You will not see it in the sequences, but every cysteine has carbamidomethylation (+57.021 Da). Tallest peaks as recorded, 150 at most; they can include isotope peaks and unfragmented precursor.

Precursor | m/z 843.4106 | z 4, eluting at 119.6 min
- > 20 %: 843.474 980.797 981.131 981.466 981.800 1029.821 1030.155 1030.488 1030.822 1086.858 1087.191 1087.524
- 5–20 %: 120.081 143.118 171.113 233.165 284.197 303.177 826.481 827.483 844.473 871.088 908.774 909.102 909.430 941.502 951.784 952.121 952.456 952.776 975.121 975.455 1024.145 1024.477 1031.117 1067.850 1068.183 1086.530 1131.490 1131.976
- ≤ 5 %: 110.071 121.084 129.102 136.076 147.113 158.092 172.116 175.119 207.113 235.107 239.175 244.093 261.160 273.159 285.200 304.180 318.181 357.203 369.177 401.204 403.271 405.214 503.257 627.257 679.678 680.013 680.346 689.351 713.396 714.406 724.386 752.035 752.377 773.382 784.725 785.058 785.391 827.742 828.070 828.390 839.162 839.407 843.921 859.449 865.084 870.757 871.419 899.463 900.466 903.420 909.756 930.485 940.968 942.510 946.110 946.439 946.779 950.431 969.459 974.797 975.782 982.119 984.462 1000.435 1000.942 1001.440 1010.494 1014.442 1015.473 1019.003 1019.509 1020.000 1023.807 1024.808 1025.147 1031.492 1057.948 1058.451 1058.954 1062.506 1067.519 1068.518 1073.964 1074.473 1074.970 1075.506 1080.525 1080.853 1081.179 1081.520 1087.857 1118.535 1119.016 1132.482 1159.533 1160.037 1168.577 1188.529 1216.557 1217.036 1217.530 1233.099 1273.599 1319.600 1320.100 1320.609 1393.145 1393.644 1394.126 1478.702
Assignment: IGIFSENEEVTDRAYTGREFDDLPLAEQR (very strong)
Modified residues: none; Chemical formula: C146H224N40O52; Theoretical neutral mass: 3369.6113 Da; From protein: Sarcoplasmic/endoplasmic reticulum calcium ATPase 1 (Atp2a1, Q8R429); Location: 639-667; Measured neutral mass: 3369.613 Da
Peak identities: F immonium 120.081, F immonium isotope 121.084, Y immonium 136.076, a2 143.118, y1-17 158.092, b2 171.113, b2 isotope 172.116, y1 175.119, b3 284.197, b3 isotope 285.200, y2 303.177, y2 isotope 304.180, int. GIF 318.181, y6^2 357.203, int. GIFS 405.214, y4 503.257, y17^3 679.678, y17^3 isotope 680.013, y17^3 2nd isotope 680.346, y6 713.396, y6 isotope 714.406, y13^2 773.382, y20^3 784.725, y20^3 isotope 785.058, y20^3 2nd isotope 785.391, y7 826.481, y7 isotope 827.483, y21^3 827.742, y21^3 isotope 828.070, precursor-17^4 839.162, precursor-17^4 isotope 839.407, y22^3 870.757, y22^3 isotope 871.088, y22^3 2nd isotope 871.419, y23^3 908.774, y23^3 isotope 909.102, y23^3 2nd isotope 909.430, y16^2 940.968, y8 941.502, y8 isotope 942.510, y24^3 951.784, y24^3 isotope 952.121, y24^3 2nd isotope 952.456, y25^3 980.797, y25^3 isotope 981.131, y25^3 2nd isotope 981.466, y25^3 3rd isotope 981.800, y17-17^2 1010.494, y17^2 1019.003, y17^2 isotope 1019.509, y26^3 1029.821, y26^3 isotope 1030.155, y26^3 2nd isotope 1030.488, y26^3 3rd isotope 1030.822, y27^3 1067.519, y27^3 isotope 1067.850, y27^3 2nd isotope 1068.183, y27^3 3rd isotope 1068.518, b19-18^2 1075.506, y28^3 1086.530, b10 1118.535

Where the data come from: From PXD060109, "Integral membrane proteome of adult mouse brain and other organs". The analysed material came from Mus musculus. Recorded for this sample: genotype: wild type; material: skeletal muscle; extract: integral membrane fraction (carbonate-extracted); time: adult. enzyme=trypsin.